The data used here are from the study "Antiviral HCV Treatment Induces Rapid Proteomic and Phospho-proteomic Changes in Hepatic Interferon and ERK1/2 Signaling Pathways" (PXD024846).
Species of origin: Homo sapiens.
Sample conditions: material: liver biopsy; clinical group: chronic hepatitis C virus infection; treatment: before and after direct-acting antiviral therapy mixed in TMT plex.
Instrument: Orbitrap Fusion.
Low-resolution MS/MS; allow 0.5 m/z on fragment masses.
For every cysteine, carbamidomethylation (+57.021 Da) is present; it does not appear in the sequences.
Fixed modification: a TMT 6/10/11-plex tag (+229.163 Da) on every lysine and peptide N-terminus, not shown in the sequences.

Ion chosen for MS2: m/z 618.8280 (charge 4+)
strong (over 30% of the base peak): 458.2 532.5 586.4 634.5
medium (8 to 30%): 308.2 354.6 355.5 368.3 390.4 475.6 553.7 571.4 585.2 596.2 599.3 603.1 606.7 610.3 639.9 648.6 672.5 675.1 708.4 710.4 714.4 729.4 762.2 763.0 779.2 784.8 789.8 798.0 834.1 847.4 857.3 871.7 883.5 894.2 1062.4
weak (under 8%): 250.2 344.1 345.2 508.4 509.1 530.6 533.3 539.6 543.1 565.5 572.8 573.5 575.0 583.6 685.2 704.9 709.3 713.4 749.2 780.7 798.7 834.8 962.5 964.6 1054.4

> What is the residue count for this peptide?
Number of residues: 19.

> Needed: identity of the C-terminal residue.
Residue: arginine (R).

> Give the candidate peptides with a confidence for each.
DRDS[+79.9663]QRDLVEAVAHILGIR (almost certain, 99%)

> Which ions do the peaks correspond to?
390.4 [y7^2+], 458.2 [y4], 475.6 [y9^2+], 532.5 [b11^3+ or b12-H3PO4^3+], 571.4 [y5], 599.3 [b8-H3PO4^2+ or b3-NH3], 634.5 [b14^3+], 648.6 [b8^2+ or b9-H3PO4^2+], 672.5 [b15^3+], 685.2 [b4-H3PO4], 708.4 [y6], 709.3 [y6 isotope], 713.4 [b10-H3PO4^2+], 749.2 [b11-H3PO4^2+], 762.2 [b10^2+], 779.2 [y7], 798.0 [b11^2+], 834.1 [b13-H3PO4^2+], 847.4 [b12^2+], 894.2 [b5-NH3]

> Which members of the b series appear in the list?
b10, b11, b12, b14 and b15.

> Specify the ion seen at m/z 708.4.
The peak at m/z 708.4 is the ion y6, which here means the last 6 residues (HILGIR), charge 1+.